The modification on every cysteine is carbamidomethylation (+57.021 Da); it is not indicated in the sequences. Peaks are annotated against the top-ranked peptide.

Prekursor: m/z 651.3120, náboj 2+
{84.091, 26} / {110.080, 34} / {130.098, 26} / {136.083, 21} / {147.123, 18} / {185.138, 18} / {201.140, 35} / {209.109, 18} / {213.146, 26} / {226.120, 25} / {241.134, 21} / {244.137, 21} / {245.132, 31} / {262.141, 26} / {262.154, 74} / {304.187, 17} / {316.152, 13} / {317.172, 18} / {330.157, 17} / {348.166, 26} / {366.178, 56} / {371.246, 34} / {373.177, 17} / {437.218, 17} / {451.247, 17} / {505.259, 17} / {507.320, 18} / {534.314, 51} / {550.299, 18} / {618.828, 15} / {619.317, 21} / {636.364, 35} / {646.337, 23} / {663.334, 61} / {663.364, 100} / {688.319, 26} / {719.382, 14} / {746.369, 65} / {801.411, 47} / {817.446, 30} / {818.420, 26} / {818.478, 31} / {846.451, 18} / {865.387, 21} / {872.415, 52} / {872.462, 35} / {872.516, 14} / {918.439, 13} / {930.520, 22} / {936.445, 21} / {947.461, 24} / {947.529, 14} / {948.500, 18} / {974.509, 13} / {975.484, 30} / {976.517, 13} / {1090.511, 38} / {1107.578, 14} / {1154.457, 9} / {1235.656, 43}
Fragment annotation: y2 +SR 262.15; y8 936.45; b3 +DIH 366.18; b4 +A 437.22; b5 +L 550.30; y2-H2O 244.14; y7-CH4SO 801.41; y8-H2O 918.44; b3-H2O 348.17; p-CH4SO^2+ 619.32
Ranked matches:
  DIHALEVM[+15.9949]DSR 90%
Elemental formula: C53H88N16O20S
Monoisotopic mass: 1300.6082 Da
Intensity explained: 19%
Cleavages seen: 4 of 10
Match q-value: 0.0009
Protein: Enolase (eno, P48285)
Position in protein: 6-16
Species: Helicobacter pylori
Order not fixed by the main ion series: D1-H3, E6-D9, S10-R11

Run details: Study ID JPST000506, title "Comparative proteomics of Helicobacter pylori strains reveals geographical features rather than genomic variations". Sample conditions: organism: Helicobacter pylori. For digestion, trypsin was used.